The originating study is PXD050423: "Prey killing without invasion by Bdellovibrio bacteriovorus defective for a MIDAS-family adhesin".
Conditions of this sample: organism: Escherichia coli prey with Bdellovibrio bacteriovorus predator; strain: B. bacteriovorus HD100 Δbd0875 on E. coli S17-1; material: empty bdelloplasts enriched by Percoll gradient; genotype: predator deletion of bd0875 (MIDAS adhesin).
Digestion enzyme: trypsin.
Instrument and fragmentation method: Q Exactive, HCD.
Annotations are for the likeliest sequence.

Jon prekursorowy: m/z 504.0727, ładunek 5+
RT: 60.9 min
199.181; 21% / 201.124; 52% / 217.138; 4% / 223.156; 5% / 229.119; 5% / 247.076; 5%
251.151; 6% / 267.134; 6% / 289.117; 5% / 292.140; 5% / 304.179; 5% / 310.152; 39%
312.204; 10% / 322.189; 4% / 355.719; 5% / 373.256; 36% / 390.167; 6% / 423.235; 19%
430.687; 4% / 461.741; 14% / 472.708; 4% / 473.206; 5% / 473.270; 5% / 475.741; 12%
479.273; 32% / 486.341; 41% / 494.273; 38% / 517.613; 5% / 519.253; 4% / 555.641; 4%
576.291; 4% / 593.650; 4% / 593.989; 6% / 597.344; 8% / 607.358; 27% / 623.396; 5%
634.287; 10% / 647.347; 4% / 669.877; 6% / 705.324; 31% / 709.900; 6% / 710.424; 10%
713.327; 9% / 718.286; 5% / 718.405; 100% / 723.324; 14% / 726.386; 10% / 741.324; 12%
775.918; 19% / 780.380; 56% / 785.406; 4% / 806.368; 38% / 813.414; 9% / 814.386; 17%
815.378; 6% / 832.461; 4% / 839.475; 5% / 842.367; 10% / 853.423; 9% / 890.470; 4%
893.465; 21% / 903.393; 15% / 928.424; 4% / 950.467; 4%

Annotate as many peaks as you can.
ion	m/z
internal DI-CO	201.124
internal HI-CO	223.156
internal DI	229.119
internal MD	247.076
internal HI	251.151
b3-H2O+	292.140
b6++	304.179
b3+	310.152
y5++	312.204
internal AHI	322.189
y6++	355.719
y3+	373.256
b4+	423.235
y12+++	479.273
y4+	486.341
b5+	494.273
y13+++	517.613
y15+++	593.650
y15+++ iso1	593.989
b6+	607.358
y5+	623.396
y11++	669.877
y6+	710.424
y12++	718.405
y13++	775.918
y14++	832.461
y7+	839.475
b8+	853.423

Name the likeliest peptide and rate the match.
TAHIALMDIDPTRLEESHIVVR (99%)

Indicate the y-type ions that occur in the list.
y3, y4, y5, y6, y7, y11, y12, y13, y14 and y15.

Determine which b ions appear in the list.
b3, b4, b5, b6 and b8.

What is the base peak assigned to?
The peak at m/z 718.405 belongs to y12++, i.e. the last 12 residues (PTRLEESHIVVR), charge 2+.